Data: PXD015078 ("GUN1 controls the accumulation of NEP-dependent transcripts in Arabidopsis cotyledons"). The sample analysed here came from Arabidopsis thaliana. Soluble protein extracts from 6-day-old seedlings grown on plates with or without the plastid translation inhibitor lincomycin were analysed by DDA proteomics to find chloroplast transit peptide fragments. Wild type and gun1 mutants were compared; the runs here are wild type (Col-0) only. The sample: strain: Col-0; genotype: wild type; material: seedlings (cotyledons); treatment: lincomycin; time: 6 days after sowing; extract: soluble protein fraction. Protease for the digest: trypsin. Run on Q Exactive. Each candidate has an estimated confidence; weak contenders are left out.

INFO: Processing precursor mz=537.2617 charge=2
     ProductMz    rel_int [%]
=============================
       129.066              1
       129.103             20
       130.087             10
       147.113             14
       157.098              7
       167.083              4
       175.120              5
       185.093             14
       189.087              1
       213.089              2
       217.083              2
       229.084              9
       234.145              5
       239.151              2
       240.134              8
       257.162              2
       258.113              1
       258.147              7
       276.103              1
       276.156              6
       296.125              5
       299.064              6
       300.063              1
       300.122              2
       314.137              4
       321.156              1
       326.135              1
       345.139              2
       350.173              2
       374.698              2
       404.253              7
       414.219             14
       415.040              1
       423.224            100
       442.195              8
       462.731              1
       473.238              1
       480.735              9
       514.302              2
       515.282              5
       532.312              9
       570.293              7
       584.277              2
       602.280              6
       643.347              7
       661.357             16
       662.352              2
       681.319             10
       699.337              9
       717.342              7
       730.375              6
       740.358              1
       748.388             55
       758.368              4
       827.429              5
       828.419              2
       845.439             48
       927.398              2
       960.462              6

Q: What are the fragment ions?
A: y7++ at 423.224; y6 at 748.388; y7 at 845.439; y1-H2O at 129.103; y5 at 661.357; y1 at 147.113; y7-H2O++ at 414.219; PS internal at 185.093; y1-NH3 at 130.087; b2 at 229.084; y8++ at 480.735; y4 at 532.312; PSEQKE internal at 699.337; PSEQ internal at 442.195; y2-H2O at 258.147; y3 at 404.253; y5-H2O at 643.347; PS-CO internal at 157.098; PSEQK internal at 570.293; y8 at 960.462; y2 at 276.156; y6-H2O at 730.375; y4-NH3 at 515.282; PSE-H2O internal at 296.125; y7-H2O at 827.429; PSE internal at 314.137; PS-H2O internal at 167.083; DP internal at 213.089; y4-H2O at 514.302; SE internal at 217.083; y7-NH3 at 828.419; b8 at 927.398; QK internal at 257.162; y6++ at 374.698; SEQ internal at 345.139; DPS internal at 300.122; SEQK internal at 473.238; SE-CO internal at 189.087; b3 at 326.135

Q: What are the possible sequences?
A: [+42.0106]-ADPSEQKEK, 99%

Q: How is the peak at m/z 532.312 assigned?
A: The identity of the m/z 532.312 peak is y4: the last 4 residues (QKEK), charge 1+.